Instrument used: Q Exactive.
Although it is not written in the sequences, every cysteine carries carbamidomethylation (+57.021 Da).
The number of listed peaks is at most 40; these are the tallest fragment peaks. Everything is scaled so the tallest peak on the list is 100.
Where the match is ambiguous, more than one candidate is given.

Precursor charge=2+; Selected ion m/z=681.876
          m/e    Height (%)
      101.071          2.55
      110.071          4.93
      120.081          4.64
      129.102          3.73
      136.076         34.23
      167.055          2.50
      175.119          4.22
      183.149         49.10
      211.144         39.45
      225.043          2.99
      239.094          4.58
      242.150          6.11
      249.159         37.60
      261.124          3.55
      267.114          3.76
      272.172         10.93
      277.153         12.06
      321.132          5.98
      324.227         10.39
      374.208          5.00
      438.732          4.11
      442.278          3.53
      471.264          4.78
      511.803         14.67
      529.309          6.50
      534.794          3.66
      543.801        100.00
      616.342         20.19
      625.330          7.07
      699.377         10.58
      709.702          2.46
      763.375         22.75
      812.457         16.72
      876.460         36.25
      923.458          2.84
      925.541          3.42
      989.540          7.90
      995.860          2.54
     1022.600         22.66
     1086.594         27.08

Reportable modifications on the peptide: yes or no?
Yes. Reportable: oxidation on M6.

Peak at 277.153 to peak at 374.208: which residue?
The distance between the peaks is 97.055, which fits the residue mass of proline (P), 97.053.

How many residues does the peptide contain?
It has 12 residues.

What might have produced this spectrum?
LYPILM(+15.99)SSGLPR (prob. 99%)

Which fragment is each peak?
imm Y 136.076 | y1 175.119 | internal PI-CO 183.149 | internal PI 211.144 | a2 249.159 | internal YP 261.124 | y2 272.172 | b2 277.153 | internal PIL 324.227 | b3 374.208 | y8²⁺ 438.732 | y4 442.278 | internal PILM(+15.99) 471.264 | y10-CH4SO²⁺ 511.803 | y5 529.309 | y10-H2O²⁺ 534.794 | y10²⁺ 543.801 | y6 616.342 | y11²⁺ 625.330 | y7-CH4SO 699.377 | y7 763.375 | y8-CH4SO 812.457 | y8 876.460 | y9-CH4SO 925.541 | y9 989.540 | y10-CH4SO 1022.600 | y10 1086.594